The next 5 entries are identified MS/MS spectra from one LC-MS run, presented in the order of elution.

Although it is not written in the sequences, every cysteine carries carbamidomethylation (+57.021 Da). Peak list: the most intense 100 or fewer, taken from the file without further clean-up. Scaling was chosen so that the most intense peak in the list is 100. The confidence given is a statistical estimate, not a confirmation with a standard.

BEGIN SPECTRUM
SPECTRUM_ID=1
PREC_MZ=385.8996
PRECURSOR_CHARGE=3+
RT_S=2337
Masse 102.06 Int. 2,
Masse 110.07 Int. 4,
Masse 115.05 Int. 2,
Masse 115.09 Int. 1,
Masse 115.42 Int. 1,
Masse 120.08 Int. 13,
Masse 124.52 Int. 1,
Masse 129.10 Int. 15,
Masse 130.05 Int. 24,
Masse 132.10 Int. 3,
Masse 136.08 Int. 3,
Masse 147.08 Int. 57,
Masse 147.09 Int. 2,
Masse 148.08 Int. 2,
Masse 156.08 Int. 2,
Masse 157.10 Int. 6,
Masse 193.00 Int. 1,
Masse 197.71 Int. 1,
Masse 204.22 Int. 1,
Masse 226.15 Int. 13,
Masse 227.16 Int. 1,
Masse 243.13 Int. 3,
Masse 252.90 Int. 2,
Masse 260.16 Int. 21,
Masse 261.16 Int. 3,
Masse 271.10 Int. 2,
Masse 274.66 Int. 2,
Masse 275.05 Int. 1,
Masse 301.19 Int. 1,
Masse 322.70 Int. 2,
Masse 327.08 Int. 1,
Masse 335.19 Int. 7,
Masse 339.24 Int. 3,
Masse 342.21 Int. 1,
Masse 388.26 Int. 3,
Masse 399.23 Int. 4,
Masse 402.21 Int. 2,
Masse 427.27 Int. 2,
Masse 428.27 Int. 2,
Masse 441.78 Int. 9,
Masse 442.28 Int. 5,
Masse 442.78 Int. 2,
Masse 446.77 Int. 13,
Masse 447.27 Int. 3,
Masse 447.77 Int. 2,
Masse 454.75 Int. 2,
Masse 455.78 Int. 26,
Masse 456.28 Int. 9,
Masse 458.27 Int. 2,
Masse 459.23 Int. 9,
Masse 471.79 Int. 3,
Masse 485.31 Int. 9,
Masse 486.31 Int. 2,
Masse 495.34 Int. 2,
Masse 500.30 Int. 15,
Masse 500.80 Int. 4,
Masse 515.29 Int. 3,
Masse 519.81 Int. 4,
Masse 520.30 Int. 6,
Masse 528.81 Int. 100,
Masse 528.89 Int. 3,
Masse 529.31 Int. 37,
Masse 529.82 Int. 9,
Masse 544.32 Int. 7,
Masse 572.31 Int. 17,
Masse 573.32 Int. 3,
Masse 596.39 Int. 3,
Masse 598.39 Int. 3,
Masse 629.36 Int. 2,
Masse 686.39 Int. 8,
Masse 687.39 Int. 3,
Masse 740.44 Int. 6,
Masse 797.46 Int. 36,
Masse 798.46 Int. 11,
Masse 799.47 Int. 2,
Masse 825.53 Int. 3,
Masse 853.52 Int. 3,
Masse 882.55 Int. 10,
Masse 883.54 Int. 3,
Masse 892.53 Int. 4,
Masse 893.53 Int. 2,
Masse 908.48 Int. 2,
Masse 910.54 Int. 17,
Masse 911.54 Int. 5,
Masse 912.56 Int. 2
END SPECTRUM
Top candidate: VGGSTRIPKIQ
Confidence: 0.99
Precursor neutral mass: 1154.677 Da
Marked peaks: 115.05 is int(GG); 129.10 is a_2; 130.05 is y_1-NH3; 147.08 is y_1; 148.08 is y_1 13C; 157.10 is b_2; 226.15 is int(PK); 227.16 is int(PK) 13C; 243.13 is y_2-NH3; 260.16 is y_2; 261.16 is y_2 13C; 339.24 is int(IPK); 388.26 is y_3; 402.21 is int(GSTR); 428.27 is y_7++; 458.27 is int(STRI); 471.79 is y_8++; 485.31 is y_4; 486.31 is y_4 13C; 495.34 is int(RIPK); 500.30 is y_9++; 500.80 is y_9++ 13C; 519.81 is y_10-H2O++; 520.30 is y_10-NH3++; 528.81 is y_10++; 529.31 is y_10++ 13C; 529.82 is y_10++ 13C2; 598.39 is y_5

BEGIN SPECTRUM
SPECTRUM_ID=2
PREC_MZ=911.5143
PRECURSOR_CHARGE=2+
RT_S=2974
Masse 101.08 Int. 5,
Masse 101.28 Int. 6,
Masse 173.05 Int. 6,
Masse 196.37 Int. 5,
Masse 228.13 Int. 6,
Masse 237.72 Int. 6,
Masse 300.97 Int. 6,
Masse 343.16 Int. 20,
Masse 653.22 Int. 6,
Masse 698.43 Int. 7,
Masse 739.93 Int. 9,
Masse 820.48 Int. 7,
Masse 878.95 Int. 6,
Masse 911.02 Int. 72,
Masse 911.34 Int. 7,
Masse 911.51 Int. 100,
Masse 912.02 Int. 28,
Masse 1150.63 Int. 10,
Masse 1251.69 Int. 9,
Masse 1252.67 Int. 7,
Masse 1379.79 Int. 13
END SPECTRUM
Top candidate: VQDVKTGKVRAVIGSTY selected as M+1
Confidence: 0.90
Protein's organism: Homo sapiens; Precursor neutral mass: 1821.014 Da (M+1 peak)
Marked peaks: 228.13 is b_2; 343.16 is b_3; 739.93 is y_14++; 820.48 is b_16++; 1251.69 is y_12; 1379.79 is y_13

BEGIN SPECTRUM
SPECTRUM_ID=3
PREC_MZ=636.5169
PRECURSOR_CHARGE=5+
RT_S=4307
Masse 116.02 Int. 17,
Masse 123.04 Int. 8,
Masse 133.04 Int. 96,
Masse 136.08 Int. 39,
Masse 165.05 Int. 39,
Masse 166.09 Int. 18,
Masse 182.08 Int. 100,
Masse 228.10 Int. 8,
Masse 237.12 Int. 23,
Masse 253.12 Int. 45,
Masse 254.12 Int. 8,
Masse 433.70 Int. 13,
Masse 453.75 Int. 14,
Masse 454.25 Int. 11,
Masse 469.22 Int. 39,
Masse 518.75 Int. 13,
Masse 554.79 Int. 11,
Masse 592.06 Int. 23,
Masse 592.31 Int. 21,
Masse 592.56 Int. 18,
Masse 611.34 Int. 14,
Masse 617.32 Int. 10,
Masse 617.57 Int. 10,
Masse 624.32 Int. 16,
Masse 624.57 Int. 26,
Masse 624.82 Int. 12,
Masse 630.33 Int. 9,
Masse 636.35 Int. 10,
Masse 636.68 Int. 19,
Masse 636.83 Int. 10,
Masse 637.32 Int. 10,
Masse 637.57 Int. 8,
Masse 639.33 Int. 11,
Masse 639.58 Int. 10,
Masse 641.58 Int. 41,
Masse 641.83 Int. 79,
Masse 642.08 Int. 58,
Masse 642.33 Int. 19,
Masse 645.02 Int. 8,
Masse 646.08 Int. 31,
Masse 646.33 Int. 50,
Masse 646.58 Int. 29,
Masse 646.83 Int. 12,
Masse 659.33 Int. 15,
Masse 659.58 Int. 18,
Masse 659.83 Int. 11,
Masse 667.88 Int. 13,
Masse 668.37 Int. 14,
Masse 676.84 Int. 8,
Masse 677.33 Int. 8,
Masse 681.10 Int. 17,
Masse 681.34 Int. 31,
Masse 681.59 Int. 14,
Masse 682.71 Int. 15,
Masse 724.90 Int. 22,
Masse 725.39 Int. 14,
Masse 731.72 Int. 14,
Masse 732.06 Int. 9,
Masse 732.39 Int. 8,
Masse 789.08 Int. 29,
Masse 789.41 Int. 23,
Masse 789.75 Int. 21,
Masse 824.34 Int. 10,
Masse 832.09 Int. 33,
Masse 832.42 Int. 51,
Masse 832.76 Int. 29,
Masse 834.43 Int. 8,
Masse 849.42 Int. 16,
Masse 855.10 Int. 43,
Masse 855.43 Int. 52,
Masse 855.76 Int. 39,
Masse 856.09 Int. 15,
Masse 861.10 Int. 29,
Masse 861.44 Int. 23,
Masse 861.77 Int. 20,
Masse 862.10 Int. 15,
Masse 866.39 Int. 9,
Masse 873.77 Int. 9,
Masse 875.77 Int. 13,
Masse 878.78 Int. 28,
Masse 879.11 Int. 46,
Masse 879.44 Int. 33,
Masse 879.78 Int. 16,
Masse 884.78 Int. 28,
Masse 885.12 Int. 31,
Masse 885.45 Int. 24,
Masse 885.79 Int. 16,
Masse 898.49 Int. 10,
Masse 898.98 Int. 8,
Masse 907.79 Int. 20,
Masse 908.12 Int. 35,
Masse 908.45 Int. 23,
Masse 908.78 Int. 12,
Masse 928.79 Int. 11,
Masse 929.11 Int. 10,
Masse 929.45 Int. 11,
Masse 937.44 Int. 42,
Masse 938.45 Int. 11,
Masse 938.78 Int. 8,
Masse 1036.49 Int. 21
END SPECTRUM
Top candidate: SRNSKPVHTTILNPHIHLM(+15.99)GDESACIAY selected as M+1
Confidence: 0.98
Protein's organism: Homo sapiens; Precursor neutral mass: 3177.548 Da (M+1 peak)
Marked peaks: 133.04 is Imm-C(cam); 136.08 is Imm-Y; 182.08 is y_1; 253.12 is y_2; 254.12 is y_2 13C; 453.75 is b_8++; 454.25 is b_8++ 13C; 554.79 is b_10++; 611.34 is b_11++; 645.02 is b_17+++; 667.88 is b_12++; 682.71 is b_18+++; 724.90 is b_13++; 725.39 is b_13++ 13C; 731.72 is b_19+++; 732.06 is b_19+++ 13C; 732.39 is b_19+++ 13C2; 789.08 is b_21+++; 789.41 is b_21+++ 13C; 789.75 is b_21+++ 13C2; 832.09 is b_22+++; 832.42 is b_22+++ 13C; 832.76 is b_22+++ 13C2; 861.10 is b_23+++; 861.44 is b_23+++ 13C; 861.77 is b_23+++ 13C2; 862.10 is b_23+++ 13C3; 884.78 is b_24+++; 885.12 is b_24+++ 13C; 885.45 is b_24+++ 13C2; 885.79 is b_24+++ 13C3; 898.49 is b_16++; 898.98 is b_16++ 13C

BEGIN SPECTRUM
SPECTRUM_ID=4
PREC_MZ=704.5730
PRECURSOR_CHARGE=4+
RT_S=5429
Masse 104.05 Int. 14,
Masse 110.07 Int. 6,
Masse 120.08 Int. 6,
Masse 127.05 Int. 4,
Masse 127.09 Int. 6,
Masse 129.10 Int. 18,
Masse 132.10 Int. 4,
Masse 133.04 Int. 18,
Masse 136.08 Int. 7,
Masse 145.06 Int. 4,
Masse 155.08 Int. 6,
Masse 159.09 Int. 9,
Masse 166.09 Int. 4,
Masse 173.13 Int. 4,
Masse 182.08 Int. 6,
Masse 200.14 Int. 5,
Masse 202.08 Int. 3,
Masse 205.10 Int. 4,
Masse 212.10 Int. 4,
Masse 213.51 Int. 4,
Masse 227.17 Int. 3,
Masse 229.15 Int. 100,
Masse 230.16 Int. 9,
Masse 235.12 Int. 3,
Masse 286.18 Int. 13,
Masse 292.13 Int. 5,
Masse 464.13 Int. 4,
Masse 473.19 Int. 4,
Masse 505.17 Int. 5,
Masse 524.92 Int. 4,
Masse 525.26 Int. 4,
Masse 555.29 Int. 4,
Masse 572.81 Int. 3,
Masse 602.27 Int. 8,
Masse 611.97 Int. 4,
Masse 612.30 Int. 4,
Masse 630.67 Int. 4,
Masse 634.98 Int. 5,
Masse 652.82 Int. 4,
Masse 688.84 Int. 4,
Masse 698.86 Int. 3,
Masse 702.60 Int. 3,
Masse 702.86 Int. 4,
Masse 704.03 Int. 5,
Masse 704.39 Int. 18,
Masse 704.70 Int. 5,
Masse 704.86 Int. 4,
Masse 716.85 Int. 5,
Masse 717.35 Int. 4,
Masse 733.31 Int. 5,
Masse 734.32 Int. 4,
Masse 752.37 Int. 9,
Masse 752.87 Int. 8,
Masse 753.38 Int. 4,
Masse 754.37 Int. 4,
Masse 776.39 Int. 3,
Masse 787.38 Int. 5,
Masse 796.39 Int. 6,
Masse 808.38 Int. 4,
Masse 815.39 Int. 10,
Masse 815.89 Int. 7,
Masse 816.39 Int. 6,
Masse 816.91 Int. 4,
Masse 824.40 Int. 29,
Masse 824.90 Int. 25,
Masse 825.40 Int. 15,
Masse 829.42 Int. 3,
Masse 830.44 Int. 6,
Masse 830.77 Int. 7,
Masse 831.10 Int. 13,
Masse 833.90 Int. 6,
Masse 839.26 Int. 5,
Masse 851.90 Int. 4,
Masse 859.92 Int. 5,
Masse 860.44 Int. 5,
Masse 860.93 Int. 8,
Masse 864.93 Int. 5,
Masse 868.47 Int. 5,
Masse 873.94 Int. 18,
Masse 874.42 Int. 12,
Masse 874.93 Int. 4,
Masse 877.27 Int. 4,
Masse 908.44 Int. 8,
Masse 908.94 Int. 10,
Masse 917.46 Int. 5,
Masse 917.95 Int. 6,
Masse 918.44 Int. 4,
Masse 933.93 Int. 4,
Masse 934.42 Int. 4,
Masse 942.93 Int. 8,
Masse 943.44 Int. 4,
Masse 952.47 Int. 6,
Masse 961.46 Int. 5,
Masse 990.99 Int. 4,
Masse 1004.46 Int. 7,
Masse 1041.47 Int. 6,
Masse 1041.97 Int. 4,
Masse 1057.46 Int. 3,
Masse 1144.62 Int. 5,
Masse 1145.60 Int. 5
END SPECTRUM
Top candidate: WGTKIKDAMICAGASGVSSCMGDSGGPL selected as M+2
Confidence: 0.90
Protein's organism: Bos taurus; Precursor neutral mass: 2814.263 Da (M+2 peak)
Marked peaks: 104.05 is Imm-M; 127.05 is int(SG-H2O); 127.09 is int(GP-CO); 132.10 is y_1; 133.04 is Imm-C(cam); 145.06 is int(SG); 155.08 is int(GP); 159.09 is Imm-W; 202.08 is int(SGG); 212.10 is int(GGP); 229.15 is y_2; 230.16 is y_2 13C; 286.18 is y_3; 464.13 is int(CMGD); 572.81 is b_10++; 602.27 is y_7; 611.97 is b_18+++; 612.30 is b_18+++ 13C; 652.82 is b_11++; 716.85 is b_13++; 717.35 is b_13++ 13C; 733.31 is y_8; 734.32 is y_8 13C; 752.37 is b_14++; 752.87 is b_14++ 13C; 787.38 is b_15-NH3++; 815.39 is b_16-H2O++; 815.89 is b_16-H2O++ 13C; 816.39 is b_16-H2O++ 13C2; 824.40 is b_16++; 824.90 is b_16++ 13C; 825.40 is b_16++ 13C2; 864.93 is b_17-H2O++; 873.94 is b_17++; 908.44 is b_18-H2O++; 908.94 is b_18-H2O++ 13C; 917.46 is b_18++; 917.95 is b_18++ 13C; 952.47 is b_19-NH3++; 1144.62 is b_10

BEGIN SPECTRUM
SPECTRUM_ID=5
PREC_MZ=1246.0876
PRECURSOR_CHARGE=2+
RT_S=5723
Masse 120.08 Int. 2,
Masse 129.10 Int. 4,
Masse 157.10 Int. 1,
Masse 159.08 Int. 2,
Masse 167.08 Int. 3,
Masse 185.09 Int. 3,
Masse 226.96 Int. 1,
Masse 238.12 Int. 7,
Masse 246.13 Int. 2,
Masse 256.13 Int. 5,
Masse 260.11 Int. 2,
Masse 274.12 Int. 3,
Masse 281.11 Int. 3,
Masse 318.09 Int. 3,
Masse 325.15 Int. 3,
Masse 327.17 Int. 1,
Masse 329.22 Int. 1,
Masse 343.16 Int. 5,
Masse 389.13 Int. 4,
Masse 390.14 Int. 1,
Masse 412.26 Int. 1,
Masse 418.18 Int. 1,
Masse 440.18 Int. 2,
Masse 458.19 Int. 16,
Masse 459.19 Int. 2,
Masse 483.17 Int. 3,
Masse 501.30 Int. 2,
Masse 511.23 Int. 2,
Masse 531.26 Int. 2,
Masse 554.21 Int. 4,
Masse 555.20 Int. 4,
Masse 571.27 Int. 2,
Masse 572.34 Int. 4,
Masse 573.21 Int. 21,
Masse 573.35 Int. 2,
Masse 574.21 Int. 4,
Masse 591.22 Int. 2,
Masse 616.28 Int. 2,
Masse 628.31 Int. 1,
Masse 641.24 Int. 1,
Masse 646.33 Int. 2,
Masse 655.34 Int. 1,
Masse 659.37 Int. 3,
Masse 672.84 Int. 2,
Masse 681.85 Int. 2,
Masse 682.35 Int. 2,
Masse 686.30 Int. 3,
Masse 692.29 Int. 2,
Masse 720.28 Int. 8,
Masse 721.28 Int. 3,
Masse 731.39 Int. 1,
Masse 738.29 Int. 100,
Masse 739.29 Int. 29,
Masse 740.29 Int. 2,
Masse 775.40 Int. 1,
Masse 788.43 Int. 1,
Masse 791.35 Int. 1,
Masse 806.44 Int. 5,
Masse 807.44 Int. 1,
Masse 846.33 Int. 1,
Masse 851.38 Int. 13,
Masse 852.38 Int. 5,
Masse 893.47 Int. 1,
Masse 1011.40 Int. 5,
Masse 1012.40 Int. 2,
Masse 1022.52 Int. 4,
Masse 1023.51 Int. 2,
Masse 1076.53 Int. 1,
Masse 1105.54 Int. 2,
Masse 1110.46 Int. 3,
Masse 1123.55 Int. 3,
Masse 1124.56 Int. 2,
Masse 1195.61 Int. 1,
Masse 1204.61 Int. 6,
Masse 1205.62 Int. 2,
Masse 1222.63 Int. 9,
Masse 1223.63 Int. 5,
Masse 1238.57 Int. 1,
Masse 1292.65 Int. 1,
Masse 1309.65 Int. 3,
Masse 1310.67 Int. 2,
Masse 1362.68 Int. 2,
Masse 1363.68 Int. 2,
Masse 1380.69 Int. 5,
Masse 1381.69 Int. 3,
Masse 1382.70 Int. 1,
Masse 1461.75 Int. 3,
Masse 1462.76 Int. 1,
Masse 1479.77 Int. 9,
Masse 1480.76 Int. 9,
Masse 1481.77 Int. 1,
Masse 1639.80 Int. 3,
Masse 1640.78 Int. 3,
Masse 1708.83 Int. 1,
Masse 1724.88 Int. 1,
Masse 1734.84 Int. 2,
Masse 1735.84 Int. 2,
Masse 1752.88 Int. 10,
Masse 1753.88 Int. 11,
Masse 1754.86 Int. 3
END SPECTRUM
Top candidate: KLSTAASFSQ(+0.98)TVSAVCLPSASDDF selected as M+1
Confidence: 0.90
Protein's organism: Bos taurus; Precursor neutral mass: 2490.161 Da (M+1 peak)
Marked peaks: 120.08 is Imm-F; 157.10 is int(PS-CO); 159.08 is int(AS); 167.08 is int(PS-H2O); 185.09 is int(PS); 238.12 is int(PSA-H2O); 246.13 is int(CL-CO); 256.13 is int(PSA); 260.11 is int(VC); 274.12 is int(CL); 281.11 is y_2; 318.09 is int(SDD); 329.22 is b_3; 343.16 is int(PSAS); 389.13 is int(ASDD); 390.14 is int(ASDD) 13C; 412.26 is b_4-H2O; 418.18 is int(SAVC); 458.19 is int(PSASD); 459.19 is int(PSASD) 13C; 483.17 is y_4; 501.30 is b_5; 554.21 is y_5; 572.34 is b_6; 573.21 is int(PSASDD); 573.35 is b_6 13C; 574.21 is int(PSASDD) 13C; 641.24 is y_6; 646.33 is b_13-H2O++; 655.34 is b_13++; 659.37 is b_7; 681.85 is b_14-H2O++; 682.35 is b_14-H2O++ 13C; 720.28 is y_7-H2O; 721.28 is y_7-H2O 13C; 731.39 is b_15-H2O++; 738.29 is y_7; 739.29 is y_7 13C; 740.29 is y_7 13C2; 788.43 is b_8-H2O; 806.44 is b_8; 807.44 is b_8 13C; 851.38 is y_8; 852.38 is y_8 13C; 893.47 is b_9; 1011.40 is y_9; 1012.40 is y_9 13C; 1022.52 is b_10; 1023.51 is b_10 13C; 1105.54 is b_22++; 1110.46 is y_10; 1123.55 is b_11; 1124.56 is b_11 13C; 1204.61 is b_12-H2O; 1205.62 is b_12-H2O 13C; 1222.63 is b_12; 1223.63 is b_12 13C; 1292.65 is b_13-NH3; 1309.65 is b_13; 1362.68 is b_14-H2O; 1363.68 is b_14-H2O 13C; 1380.69 is b_14; 1381.69 is b_14 13C; 1382.70 is b_14 13C2; 1461.75 is b_15-H2O; 1462.76 is b_15-H2O 13C; 1479.77 is b_15; 1639.80 is b_16; 1724.88 is a_17; 1752.88 is b_17; 1753.88 is b_17 13C

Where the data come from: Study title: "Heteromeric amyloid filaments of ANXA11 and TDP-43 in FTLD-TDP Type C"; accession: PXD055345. This one is from Homo sapiens. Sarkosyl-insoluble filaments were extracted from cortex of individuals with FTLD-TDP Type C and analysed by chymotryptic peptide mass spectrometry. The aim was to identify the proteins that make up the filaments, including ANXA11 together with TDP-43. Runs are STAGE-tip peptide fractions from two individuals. Sample details: material: prefrontal cortex, sarkosyl-insoluble filament extract; clinical group: FTLD-TDP type C; extract: sarkosyl-insoluble, chymotrypsin digest; fraction: 5. Proteins were proteolysed with chymotrypsin. MS2 spectra: HCD, acquired on Q Exactive Plus.